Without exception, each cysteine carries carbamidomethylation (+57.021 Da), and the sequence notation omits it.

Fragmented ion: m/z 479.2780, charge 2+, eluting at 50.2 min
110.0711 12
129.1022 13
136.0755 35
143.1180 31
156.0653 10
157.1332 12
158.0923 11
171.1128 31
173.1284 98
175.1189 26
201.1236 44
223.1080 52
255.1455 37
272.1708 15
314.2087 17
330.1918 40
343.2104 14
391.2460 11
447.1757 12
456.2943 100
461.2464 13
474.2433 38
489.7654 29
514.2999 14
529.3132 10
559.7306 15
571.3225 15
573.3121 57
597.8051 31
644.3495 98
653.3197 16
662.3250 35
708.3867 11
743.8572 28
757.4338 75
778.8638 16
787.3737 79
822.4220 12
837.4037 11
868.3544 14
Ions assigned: 175.12 is y1, 474.24 is y4, 573.31 is y5, 644.35 is y6, 757.43 is y7, 201.12 is b2, 314.21 is b3, 158.09 is y1-NH3, 173.13 is a2
Candidate sequences:
* SLLAVNQGR 0.99
Elemental formula: C40H72N14O13
Precursor error: +1.2 ppm
Explained intensity: 37%
Bonds covered: 5 of 8
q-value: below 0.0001
Observed mass: 956.541 Da
Stretches of unproven order: S1-L2, N6-G8

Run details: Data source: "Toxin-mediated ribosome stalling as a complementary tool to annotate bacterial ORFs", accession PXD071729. The sample derives from Mycobacterium tuberculosis H37Rv. Enzyme: trypsin. The measurements were made on Orbitrap Eclipse.